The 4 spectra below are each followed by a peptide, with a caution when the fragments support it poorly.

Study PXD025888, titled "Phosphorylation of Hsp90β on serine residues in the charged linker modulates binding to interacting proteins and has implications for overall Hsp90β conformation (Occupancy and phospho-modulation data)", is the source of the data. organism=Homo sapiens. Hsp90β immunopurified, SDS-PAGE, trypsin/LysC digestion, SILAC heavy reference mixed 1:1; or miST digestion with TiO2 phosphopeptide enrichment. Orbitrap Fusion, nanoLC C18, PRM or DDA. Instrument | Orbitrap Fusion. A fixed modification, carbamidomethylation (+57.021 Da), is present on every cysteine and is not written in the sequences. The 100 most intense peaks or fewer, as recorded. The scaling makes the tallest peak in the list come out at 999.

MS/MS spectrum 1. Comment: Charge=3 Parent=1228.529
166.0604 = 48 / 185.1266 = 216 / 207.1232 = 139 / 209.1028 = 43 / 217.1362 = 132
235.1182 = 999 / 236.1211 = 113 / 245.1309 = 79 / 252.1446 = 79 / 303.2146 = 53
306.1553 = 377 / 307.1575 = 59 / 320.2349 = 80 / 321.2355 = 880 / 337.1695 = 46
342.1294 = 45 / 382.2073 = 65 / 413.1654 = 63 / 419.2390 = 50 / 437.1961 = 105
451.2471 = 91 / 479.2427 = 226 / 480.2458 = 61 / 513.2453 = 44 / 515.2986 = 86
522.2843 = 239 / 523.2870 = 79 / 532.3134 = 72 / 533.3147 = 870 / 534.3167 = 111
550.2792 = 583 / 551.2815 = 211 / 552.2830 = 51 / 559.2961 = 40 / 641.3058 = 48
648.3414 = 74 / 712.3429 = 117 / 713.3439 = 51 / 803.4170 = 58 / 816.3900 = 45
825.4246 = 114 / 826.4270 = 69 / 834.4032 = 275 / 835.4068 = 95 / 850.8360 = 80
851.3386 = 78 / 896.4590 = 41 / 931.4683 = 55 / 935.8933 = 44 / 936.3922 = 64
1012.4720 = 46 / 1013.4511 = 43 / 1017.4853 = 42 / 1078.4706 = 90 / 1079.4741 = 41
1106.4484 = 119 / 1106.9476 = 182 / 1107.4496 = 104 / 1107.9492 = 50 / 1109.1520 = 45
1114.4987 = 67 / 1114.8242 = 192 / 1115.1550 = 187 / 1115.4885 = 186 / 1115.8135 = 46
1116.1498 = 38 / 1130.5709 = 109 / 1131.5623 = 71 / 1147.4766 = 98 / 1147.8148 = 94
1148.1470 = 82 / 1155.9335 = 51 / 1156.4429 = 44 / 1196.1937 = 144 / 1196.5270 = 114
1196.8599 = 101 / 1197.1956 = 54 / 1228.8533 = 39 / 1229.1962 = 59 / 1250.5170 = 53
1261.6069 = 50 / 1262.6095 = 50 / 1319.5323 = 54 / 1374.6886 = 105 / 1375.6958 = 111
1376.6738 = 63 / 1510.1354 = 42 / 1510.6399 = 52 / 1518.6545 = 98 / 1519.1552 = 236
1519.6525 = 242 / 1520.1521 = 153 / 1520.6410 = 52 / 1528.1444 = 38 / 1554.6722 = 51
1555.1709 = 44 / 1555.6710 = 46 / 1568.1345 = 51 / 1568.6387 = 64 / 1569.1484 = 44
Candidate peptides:
1. MLPHAPGVQMQAIPEDAVHEDS[+79.9663]GDEDGEDPDK[+8.0142]R[+10.0083]: very strong
Modifications: phosphorylation on S22, a heavy SILAC label on K32 and a heavy SILAC label on R33 | Organism: Homo sapiens
Matched peaks: 235.1182 [int PH], 321.2355 [y2], 533.3147 [y4], 550.2792 [b5], 306.1553 [int PHA], 834.4032 [y7], 1519.6525 [y27++ M+1], 522.2843 [a5], 1519.1552 [y27++], 479.2427 [b4], 185.1266 [y1], 551.2815 [b5 M+1], 1106.9476 [y20-H3PO4++ M+1], 1520.1521 [y27++ M+2], 207.1232 [int PH-CO], 217.1362 [a2], 1106.4484 [y20-H3PO4++], 236.1211 [int PH M+1], 1375.6958 [b13 M+1], 534.3167 [y4 M+1], 1374.6886 [b13], 1107.4496 [y20-H3PO4++ M+2], 835.4068 [y7 M+1], 451.2471 [a4], 1078.4706 [y9], 515.2986 [y4-H2O], 850.8360 [y15-H3PO4++], 523.2870 [a5 M+1], 245.1309 [b2], 252.1446 [int DK[+8.0142]], 851.3386 [y15-H3PO4++ M+1], 648.3414 [y5], 382.2073 [int PGVQ], 936.3922 [y17-H3PO4++ M+1], 413.1654 [int PEDA], 480.2458 [b4 M+1], 307.1575 [int PHA M+1], 803.4170 [b8], 931.4683 [b9], 1319.5323 [y12-H3PO4], 1250.5170 [y11], 1520.6410 [y27++ M+3], 1510.6399 [b28-NH3++ M+1], 552.2830 [b5 M+2], 419.2390 [y3-NH3], 1262.6095 [b12 M+1], 1107.9492 [y20-H3PO4++ M+3], 1261.6069 [b12], 641.3058 [int PGVQMQ], 342.1294 [int PED], 816.3900 [y7-H2O], 935.8933 [y17-H3PO4++], 513.2453 [int PGVQM], 209.1028 [int HA], 1510.1354 [b28-NH3++], 1079.4741 [y9 M+1], 559.2961 [int PHAPGV]

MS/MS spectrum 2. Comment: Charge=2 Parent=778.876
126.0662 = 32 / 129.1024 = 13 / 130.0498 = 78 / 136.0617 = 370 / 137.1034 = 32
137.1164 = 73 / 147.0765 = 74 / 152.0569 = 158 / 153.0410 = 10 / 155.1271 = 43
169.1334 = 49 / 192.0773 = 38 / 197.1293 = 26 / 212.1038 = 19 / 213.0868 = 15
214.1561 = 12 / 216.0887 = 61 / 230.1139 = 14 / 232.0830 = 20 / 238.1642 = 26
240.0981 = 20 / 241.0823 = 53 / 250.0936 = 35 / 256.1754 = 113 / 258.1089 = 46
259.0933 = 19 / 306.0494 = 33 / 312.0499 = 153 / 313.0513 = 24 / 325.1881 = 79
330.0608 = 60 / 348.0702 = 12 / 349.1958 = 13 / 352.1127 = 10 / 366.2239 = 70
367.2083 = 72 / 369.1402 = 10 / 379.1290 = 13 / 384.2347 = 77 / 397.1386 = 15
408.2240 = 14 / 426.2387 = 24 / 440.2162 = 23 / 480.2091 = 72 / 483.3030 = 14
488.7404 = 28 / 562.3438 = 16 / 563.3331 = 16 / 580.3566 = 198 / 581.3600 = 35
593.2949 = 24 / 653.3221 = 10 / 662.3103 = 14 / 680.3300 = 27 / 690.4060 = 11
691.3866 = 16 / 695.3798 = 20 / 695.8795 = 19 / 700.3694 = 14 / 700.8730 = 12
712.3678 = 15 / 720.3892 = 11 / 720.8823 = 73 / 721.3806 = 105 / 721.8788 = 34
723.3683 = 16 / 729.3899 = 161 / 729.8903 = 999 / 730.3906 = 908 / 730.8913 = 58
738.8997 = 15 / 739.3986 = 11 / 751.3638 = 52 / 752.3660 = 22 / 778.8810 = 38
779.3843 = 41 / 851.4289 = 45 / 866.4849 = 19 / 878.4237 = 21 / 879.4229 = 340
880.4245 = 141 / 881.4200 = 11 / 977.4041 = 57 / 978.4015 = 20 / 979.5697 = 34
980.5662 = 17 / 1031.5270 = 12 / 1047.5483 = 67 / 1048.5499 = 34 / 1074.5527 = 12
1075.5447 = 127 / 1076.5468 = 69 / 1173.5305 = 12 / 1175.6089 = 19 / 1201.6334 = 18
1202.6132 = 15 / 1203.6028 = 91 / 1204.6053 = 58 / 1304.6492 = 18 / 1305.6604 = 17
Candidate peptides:
1. S[+79.9663]R[+10.0083]EDLSAQPVQTK[+8.0142]: very strong
Modifications: phosphorylation on S1, a heavy SILAC label on R2 and a heavy SILAC label on K13 | Organism: Homo sapiens
Matched peaks: 729.8903 [precursor-H3PO4++], 730.3906 [precursor-H3PO4++ M+1], 879.4229 [b8-H3PO4], 580.3566 [y5], 880.4245 [b8-H3PO4 M+1], 1075.5447 [b10-H3PO4], 256.1754 [y2], 1203.6028 [b11-H3PO4], 325.1881 [int QPV], 384.2347 [y3], 137.1164 [y1-H2O], 480.2091 [b4-H3PO4], 367.2083 [y3-NH3], 366.2239 [y3-H2O], 1076.5468 [b10-H3PO4 M+1], 1204.6053 [b11-H3PO4 M+1], 730.8913 [precursor-H3PO4++ M+2], 977.4041 [b8], 751.3638 [b7-H3PO4], 169.1334 [int PV-CO], 155.1271 [y1], 779.3843 [precursor++ M+1], 778.8810 [precursor++], 581.3600 [y5 M+1], 979.5697 [y9], 488.7404 [b9-H3PO4++], 680.3300 [b6-H3PO4], 238.1642 [y2-H2O], 197.1293 [int PV], 426.2387 [int PVQT], 593.2949 [b5-H3PO4], 440.2162 [b8-H3PO4++], 752.3660 [b7-H3PO4 M+1], 695.3798 [y12++], 978.4015 [b8 M+1], 212.1038 [int QT-H2O], 695.8795 [y12++ M+1], 866.4849 [y8], 1304.6492 [b12-H3PO4], 980.5662 [y9 M+1], 1305.6604 [b12-H3PO4 M+1], 691.3866 [y6-NH3], 562.3438 [y5-H2O], 563.3331 [y5-NH3], 230.1139 [int QT], 483.3030 [y4], 1173.5305 [b10], 690.4060 [y6-H2O], 881.4200 [b8-H3PO4 M+2]

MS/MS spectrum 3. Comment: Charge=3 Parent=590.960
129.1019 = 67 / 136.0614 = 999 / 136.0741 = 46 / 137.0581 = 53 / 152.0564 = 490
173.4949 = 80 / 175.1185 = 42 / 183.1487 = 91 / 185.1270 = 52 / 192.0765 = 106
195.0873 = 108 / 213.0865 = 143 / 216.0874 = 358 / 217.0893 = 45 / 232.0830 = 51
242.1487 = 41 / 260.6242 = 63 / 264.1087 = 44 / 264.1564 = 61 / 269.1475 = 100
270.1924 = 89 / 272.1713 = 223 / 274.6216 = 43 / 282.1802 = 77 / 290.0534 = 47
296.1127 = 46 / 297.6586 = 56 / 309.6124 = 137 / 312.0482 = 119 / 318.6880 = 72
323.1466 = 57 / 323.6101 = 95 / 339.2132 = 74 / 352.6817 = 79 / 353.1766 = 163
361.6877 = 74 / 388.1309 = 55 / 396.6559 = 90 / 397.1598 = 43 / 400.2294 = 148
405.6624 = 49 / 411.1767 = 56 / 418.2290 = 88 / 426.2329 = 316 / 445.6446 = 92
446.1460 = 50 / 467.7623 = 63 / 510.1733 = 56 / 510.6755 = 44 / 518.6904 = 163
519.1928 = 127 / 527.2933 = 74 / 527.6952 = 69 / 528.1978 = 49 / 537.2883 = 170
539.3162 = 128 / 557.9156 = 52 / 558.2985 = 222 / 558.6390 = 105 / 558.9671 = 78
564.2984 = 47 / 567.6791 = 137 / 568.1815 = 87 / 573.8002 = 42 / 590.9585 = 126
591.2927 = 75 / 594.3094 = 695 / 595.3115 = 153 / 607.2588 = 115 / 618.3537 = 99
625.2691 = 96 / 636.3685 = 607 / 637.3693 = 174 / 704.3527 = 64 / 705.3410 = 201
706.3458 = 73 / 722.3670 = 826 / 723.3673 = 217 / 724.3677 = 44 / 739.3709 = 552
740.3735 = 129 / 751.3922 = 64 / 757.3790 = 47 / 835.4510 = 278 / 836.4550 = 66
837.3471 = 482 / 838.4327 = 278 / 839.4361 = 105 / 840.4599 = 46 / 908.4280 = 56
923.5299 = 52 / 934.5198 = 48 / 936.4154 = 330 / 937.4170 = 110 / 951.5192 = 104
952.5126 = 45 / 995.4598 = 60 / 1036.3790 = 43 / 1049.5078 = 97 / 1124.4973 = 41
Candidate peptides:
1. RLS[+79.9663]TSPDVIQGHQPR: weak
2. RLSTS[+79.9663]PDVIQGHQPR: very weak
3. RLST[+79.9663]SPDVIQGHQPR: very weak
These differ only in where the modification sits.
Organism: Homo sapiens
Matched peaks (best match): 722.3670 [y6], 594.3094 [y5], 739.3709 [b7-H3PO4], 837.3471 [b7], 936.4154 [b8], 838.4327 [b8-H3PO4], 835.4510 [y7], 272.1713 [y2], 558.2985 [precursor-H3PO4+++], 723.3673 [y6 M+1], 705.3410 [y6-NH3], 537.2883 [y4], 353.1766 [y6-NH3++], 595.3115 [y5 M+1], 400.2294 [y3], 213.0865 [int PD], 740.3735 [b7-H3PO4 M+1], 590.9585 [precursor+++], 607.2588 [b5-H2O], 937.4170 [b8 M+1], 195.0873 [int GH], 839.4361 [b8-H3PO4 M+1], 558.6390 [precursor-H3PO4+++ M+1], 951.5192 [b9-H3PO4], 269.1475 [y4++], 1049.5078 [b9], 625.2691 [b5], 270.1924 [b2], 418.2290 [y7++], 558.9671 [precursor-H3PO4+++ M+2], 591.2927 [precursor+++ M+1], 361.6877 [y6++], 527.2933 [b5-H3PO4], 339.2132 [b3-H3PO4], 706.3458 [y6-NH3 M+1], 836.4550 [y7 M+1], 467.7623 [y8++], 323.1466 [int QGH], 297.6586 [y5++], 908.4280 [a8], 934.5198 [y8], 952.5126 [b9-H3PO4 M+1], 724.3677 [y6 M+2], 175.1185 [y1], 573.8002 [y10++], 242.1487 [int IQ]

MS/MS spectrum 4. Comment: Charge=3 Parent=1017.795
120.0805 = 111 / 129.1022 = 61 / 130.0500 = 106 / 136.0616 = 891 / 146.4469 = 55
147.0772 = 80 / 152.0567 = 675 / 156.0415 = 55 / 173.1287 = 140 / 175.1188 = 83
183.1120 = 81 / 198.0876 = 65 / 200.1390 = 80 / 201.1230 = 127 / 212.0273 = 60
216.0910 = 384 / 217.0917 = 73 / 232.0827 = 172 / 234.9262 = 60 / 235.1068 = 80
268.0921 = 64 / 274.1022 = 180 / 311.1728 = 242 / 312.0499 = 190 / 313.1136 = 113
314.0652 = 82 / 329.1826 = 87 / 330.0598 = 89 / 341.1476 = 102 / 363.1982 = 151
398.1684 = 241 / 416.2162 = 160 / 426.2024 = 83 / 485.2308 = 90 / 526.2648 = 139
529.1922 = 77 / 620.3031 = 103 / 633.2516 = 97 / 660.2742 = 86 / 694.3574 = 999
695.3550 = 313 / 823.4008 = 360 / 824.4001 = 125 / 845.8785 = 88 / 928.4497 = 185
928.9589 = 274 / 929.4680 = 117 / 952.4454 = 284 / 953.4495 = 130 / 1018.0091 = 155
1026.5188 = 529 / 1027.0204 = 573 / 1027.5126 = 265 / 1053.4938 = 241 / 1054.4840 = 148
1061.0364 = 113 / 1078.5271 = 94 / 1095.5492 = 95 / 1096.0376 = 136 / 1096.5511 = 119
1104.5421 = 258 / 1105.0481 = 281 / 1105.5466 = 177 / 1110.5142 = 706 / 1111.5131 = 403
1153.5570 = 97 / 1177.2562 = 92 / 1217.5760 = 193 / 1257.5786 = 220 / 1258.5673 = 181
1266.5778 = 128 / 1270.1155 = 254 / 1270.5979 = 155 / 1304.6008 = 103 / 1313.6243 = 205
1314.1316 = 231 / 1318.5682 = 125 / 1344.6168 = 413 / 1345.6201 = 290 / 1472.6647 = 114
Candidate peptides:
1. LSQSSQDSS[+79.9663]PVRNLQSFGTEEPAYSTR: strong
Modifications: phosphorylation on S9 | Organism: Homo sapiens
Matched peaks: 694.3574 [y6], 1110.5142 [y10], 1027.0204 [y18++ M+1], 1026.5188 [y18++], 1344.6168 [y12], 1111.5131 [y10 M+1], 823.4008 [y7], 695.3550 [y6 M+1], 1345.6201 [y12 M+1], 952.4454 [y8], 1105.0481 [y20-H3PO4++ M+1], 928.9589 [y16++ M+1], 1027.5126 [y18++ M+2], 1104.5421 [y20-H3PO4++], 311.1728 [b3-H2O], 1053.4938 [y9], 1257.5786 [y11], 928.4497 [y16++], 1258.5673 [y11 M+1], 1105.5466 [y20-H3PO4++ M+2], 416.2162 [b4], 363.1982 [y3], 1054.4840 [y9 M+1], 173.1287 [a2], 526.2648 [y4], 953.4495 [y8 M+1], 1266.5778 [y22-NH3++], 201.1230 [b2], 824.4001 [y7 M+1], 1318.5682 [y23++], 929.4680 [y16++ M+2], 1472.6647 [y13], 1061.0364 [y19-H3PO4++], 120.0805 [imm(F)], 485.2308 [b5-H2O], 845.8785 [b15-NH3++], 329.1826 [b3], 175.1188 [y1], 183.1120 [b2-H2O], 235.1068 [int SF]